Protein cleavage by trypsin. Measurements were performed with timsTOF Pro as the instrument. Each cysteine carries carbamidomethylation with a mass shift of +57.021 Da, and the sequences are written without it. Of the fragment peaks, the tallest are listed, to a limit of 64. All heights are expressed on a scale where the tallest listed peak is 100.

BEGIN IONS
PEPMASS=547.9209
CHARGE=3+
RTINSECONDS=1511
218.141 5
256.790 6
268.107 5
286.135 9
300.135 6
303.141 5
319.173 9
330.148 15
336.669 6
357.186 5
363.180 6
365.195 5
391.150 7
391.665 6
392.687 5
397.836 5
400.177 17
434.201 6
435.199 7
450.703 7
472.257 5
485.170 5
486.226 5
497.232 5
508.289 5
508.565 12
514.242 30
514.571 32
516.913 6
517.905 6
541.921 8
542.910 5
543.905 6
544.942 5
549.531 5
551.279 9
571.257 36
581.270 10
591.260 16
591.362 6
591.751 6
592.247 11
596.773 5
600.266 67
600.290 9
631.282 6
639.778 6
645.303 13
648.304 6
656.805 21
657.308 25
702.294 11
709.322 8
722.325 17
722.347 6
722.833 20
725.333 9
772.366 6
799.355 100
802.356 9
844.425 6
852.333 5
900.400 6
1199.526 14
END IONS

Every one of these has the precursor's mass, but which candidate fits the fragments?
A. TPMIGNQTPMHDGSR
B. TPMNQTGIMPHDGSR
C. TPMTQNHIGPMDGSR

The answer is A, TPMIGNQTPMHDGSR.

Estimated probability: 99%
Fragment annotation: 286.135 is y5 2+; 319.173 is y3; 330.148 is b3; 391.665 is y7-NH3 2+; 400.177 is y7 2+; 434.201 is y4; 450.703 is y8 2+; 541.921 is prec-H2O 3+; 571.257 is y5; 591.260 is y11-H2O 2+; 591.751 is y11-NH3 2+; 600.266 is y11 2+; 648.304 is y12-NH3 2+; 656.805 is y12 2+; 657.308 is y12 2+ M+1; 702.294 is y6; 722.325 is y13 2+; 722.833 is y13 2+ M+1; 725.333 is b7-NH3; 799.355 is y7; 900.400 is y8; 1199.526 is y11